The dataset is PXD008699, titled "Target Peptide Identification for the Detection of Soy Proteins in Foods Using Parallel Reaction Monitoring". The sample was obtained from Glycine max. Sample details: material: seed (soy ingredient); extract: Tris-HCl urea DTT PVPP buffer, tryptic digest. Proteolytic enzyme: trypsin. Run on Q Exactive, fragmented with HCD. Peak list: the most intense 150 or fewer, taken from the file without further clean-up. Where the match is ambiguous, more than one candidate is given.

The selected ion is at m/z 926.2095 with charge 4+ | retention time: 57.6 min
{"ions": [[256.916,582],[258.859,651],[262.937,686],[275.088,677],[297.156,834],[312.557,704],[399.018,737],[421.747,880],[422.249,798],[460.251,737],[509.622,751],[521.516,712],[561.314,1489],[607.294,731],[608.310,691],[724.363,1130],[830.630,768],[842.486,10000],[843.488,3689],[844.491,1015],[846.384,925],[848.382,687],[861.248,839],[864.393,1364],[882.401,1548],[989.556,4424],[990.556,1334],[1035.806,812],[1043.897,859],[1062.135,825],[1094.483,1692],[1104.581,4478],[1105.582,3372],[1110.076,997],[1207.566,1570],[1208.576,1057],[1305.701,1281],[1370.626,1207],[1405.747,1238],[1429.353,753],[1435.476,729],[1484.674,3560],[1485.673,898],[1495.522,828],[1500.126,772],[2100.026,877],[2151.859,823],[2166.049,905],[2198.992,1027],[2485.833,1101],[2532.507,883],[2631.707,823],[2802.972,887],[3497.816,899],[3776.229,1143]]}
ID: H[Carbamidomethyl]NIGQTSSPDIYNPQAGSVTTATSLDFPALSWLR
Probability: 20%
Alternatives: [Carbamidomethyl]-HNIGQTSSPDIYNPQAGSVTTATSLDFPALSWLR - 15%; something unlisted - 65%
The doubt is over which residue is modified.
Neutral mass: 3700.809 Da
Marked peaks (best match): 842.486: y7 | 1104.581: y9 | 989.556: y8 | 843.488: y7 isotope | 1484.674: b13 | 1105.582: y9 isotope | 1094.483: b10 | 1207.566: b11 | 882.401: b8 | 561.314: y4 | 864.393: b8-H2O | 990.556: y8 isotope | 1405.747: y12 | 1370.626: b12 | 1208.576: b11 isotope | 844.491: y7 2nd isotope | 846.384: b15-H2O(2+) | 1485.673: b13 isotope | 421.747: y7(2+) | 297.156: int(PQA) | 422.249: y7(2+) isotope | 607.294: b5